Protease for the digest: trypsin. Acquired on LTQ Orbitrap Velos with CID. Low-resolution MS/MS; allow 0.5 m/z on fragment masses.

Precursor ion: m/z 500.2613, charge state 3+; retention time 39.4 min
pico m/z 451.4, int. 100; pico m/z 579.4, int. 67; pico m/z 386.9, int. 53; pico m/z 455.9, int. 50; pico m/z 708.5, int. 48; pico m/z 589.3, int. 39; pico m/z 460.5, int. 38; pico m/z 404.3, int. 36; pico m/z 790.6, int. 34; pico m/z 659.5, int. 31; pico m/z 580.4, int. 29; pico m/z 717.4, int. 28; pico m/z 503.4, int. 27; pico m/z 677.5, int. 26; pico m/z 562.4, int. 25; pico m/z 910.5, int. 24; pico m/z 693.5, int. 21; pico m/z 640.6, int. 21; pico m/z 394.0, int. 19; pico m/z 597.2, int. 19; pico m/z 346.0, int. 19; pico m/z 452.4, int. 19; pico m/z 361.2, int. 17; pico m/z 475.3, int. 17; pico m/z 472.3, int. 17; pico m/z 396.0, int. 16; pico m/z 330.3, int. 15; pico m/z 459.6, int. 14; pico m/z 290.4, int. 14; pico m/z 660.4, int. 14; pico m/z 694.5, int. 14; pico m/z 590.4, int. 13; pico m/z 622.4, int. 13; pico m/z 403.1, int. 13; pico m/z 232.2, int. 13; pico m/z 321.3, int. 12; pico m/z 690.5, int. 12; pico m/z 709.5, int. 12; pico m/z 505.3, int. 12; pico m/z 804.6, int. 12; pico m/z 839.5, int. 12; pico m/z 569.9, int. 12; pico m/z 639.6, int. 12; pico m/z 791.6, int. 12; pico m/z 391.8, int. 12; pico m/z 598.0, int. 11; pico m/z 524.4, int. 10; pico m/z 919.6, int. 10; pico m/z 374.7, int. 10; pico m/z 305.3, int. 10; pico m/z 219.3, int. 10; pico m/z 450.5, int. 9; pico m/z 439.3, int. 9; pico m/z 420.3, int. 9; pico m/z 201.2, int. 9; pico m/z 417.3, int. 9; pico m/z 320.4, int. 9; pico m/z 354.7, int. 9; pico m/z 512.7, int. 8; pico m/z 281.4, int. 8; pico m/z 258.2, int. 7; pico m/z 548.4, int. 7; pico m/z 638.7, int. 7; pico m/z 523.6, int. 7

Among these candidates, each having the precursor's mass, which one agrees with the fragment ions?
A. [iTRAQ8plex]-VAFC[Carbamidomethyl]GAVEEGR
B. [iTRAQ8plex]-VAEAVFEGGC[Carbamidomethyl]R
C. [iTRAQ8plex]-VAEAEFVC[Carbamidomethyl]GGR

A = [iTRAQ8plex]-VAFC[Carbamidomethyl]GAVEEGR. b and y ions that find a matching peak: 14 for A, 5 for B and 6 for C.

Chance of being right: 0.90
Assigned peaks:
232.2: y2
361.2: y3
589.3: y5
717.4: y7
439.3: y8^2
548.4: y10^2
404.3: b1
475.3: b2
622.4: b3
839.5: b5
420.3: b5^2
910.5: b6
455.9: b6^2
505.3: b7^2
569.9: b8^2
472.3: y4-H2O
590.4: y5 isotope